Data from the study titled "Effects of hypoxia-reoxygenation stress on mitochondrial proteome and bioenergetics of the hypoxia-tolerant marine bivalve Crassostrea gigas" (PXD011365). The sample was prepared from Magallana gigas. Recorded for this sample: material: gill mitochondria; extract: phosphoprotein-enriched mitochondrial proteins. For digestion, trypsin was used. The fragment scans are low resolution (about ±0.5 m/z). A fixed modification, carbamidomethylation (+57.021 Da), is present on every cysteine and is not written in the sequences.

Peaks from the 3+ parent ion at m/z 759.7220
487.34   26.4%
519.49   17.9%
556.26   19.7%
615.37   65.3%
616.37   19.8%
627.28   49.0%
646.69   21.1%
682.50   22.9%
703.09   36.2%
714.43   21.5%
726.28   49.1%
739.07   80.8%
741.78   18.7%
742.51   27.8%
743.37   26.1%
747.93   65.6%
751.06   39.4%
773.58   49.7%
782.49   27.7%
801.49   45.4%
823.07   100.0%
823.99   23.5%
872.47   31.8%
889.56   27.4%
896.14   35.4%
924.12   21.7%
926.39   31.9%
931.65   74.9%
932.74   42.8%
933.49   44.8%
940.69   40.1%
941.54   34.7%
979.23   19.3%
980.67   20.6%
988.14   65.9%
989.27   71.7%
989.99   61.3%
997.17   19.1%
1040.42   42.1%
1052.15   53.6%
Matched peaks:
739.07 → b14++
931.65 → b18++
988.14 → b19++
615.37 → y5
989.99 → y18++
1052.15 → b20++
801.49 → y7
896.14 → b17++
872.47 → y8
782.49 → b15++
889.56 → y16++
487.34 → y4
924.12 → y17-H2O++
714.43 → y6
646.69 → b12++
980.67 → y18-H2O++
616.37 → y5 13C
979.23 → b19-H2O++
Likeliest peptide: DAILSSDDFGRDLASVQALQR
Assignment confidence: secure, 99%
Mods: none
Mass error: +2.0 ppm
Intensity explained: 45%
Bonds covered: 11 of 20
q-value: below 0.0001
Neutral mass: 2276.144 Da